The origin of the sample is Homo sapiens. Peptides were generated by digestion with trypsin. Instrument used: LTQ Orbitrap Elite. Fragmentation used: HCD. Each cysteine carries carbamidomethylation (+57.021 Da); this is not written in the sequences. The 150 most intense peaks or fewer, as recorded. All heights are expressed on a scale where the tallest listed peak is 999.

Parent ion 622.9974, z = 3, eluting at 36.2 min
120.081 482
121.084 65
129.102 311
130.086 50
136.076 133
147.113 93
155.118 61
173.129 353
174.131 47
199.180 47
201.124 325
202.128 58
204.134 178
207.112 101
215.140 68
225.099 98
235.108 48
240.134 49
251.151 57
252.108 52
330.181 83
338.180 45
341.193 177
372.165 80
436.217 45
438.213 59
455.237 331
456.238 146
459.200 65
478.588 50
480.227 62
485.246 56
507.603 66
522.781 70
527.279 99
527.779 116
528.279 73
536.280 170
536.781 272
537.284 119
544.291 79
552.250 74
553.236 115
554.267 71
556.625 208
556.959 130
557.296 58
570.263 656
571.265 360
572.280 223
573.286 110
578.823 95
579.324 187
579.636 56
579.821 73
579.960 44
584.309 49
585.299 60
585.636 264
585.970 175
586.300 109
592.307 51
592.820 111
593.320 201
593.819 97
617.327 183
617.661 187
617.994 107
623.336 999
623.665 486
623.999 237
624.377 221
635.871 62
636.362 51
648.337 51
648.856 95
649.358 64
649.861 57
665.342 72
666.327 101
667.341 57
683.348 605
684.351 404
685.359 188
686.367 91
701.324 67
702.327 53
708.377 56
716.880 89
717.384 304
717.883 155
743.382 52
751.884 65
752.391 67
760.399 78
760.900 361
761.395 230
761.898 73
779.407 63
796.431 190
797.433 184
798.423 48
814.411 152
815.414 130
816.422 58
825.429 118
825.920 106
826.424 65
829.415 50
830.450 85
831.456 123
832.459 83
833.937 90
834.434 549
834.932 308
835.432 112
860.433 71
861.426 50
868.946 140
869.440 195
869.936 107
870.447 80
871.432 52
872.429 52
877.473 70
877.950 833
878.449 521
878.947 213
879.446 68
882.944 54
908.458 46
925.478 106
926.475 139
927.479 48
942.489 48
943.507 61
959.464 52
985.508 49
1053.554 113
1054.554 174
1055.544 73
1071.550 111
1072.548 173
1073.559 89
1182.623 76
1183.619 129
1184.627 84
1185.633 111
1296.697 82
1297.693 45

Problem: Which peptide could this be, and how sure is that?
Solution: LSFSHIEKEILN(deam)NHGK (good)

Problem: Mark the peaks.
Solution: y1 = 147.113; y2 = 204.134; y3 = 341.193; y4 = 455.237; y5 = 570.263; y6 = 683.348; y7 = 796.431; y8 = 925.478; y10 = 1182.623; y12^2+ = 716.880; y13^2+ = 760.399; y14^2+ = 833.937; y15^3+ = 585.299; b2 = 201.124; b5 = 572.280; b7 = 814.411; b9 = 1071.550; b9^2+ = 536.280; b10^2+ = 592.820; y1-18 = 129.102; y1-17 = 130.086; y4-17 = 438.213; y5-17 = 553.236; y6-17 = 666.327; y7-17 = 779.407; y8-17 = 908.458; y12-17^2+ = 708.377; y13-17^2+ = 751.884; y14-17^2+ = 825.429; y15-17^2+ = 868.946; b3-18 = 330.181; b5-18 = 554.267; b10-17^2+ = 584.309; a2 = 173.129; a5 = 544.291; precursor-17^3+ = 617.327; int. SF-28 = 207.112; int. SH = 225.099; int. SF = 235.108; int. HI = 251.151; int. NH = 252.108; int. SHI = 338.180; int. FSH = 372.165; int. SFSH = 459.200; Imm-F = 120.081; Imm-F iso1 = 121.084; a2 iso1 = 174.131; b2 iso1 = 202.128; y4 iso1 = 456.238; y5 iso1 = 571.265; b5 iso1 = 573.286; precursor-17^3+ iso1 = 617.661; precursor-17^3+ iso2 = 617.994; y6 iso1 = 684.351; y6 iso2 = 685.359; y6 iso3 = 686.367; y13-17^2+ iso1 = 752.391; y7 iso1 = 797.433; b7 iso1 = 815.414; b7 iso2 = 816.422; y15-17^2+ iso1 = 869.440; y15-17^2+ iso2 = 869.936